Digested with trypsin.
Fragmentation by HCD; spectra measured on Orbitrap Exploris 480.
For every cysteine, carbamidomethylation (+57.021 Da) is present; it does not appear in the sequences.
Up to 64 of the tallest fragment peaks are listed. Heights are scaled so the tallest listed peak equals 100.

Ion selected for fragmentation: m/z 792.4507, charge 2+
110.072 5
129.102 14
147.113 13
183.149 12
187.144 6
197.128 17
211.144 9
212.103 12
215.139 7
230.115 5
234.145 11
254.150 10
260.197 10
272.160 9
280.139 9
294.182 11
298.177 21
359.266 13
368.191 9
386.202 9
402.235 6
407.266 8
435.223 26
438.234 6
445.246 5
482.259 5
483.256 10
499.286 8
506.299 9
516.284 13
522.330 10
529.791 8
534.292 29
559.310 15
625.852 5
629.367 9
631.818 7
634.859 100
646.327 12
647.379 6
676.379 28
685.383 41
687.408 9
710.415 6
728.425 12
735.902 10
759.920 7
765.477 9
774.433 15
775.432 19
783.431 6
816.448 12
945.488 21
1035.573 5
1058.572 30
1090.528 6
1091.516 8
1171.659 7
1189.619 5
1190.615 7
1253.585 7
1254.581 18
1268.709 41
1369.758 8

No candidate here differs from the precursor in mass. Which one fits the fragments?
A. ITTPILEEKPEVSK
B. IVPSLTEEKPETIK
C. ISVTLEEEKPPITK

Answer: A

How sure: very high
Peak annotations: 634.859 = y11²⁺; 1268.709 = y11; 685.383 = y12²⁺; 1058.572 = y9; 676.379 = y12-H2O²⁺; 298.177 = b3-H2O; 945.488 = y8; 197.128 = b2-H2O; 559.310 = y5; 129.102 = y1-H2O; 147.113 = y1; 183.149 = int. PI-CO; 816.448 = y7; 234.145 = y2; 735.902 = y13²⁺; 211.144 = int. PI; 687.408 = y6; 1369.758 = y12; 529.791 = y9²⁺; 215.139 = b2; 1171.659 = y10; 187.144 = a2; 625.852 = y11-H2O²⁺